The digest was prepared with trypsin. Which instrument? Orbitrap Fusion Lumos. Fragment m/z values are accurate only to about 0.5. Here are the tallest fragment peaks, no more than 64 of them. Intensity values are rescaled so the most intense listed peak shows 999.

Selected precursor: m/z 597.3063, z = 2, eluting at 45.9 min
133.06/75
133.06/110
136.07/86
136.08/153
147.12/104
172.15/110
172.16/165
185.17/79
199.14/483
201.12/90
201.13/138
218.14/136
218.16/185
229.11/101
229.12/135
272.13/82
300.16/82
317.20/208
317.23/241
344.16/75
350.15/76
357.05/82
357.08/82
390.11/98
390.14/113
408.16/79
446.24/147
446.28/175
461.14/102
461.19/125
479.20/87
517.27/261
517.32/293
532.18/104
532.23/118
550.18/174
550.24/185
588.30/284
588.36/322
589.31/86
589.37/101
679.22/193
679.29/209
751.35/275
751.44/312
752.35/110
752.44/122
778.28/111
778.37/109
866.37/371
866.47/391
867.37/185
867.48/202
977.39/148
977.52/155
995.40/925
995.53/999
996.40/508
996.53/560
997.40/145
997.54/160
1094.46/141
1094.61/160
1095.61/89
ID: VVEDYAAEVAK (99%)
Chemical formula: C53H84N12O19
Precursor error: +0.4 ppm
Intensity explained: 37%
Bond coverage: 9 of 10
Precursor neutral mass: 1192.598 Da
Residues whose order the peaks leave open: Y5-A6
Peak labels:
- y1, 147.12
- y2, 218.16
- y3, 317.23
- y4, 446.28
- y5, 517.32
- y7, 751.44
- y8, 866.47
- y9, 995.53
- y10, 1094.61
- b2, 199.14
- y2-NH3, 201.13
- a3 or y3-NH3, 300.16
- Imm-Y, 136.08
- y7 isotope, 752.35
- y8 isotope, 867.37
- y9 isotope, 996.40
- y10 isotope, 1095.61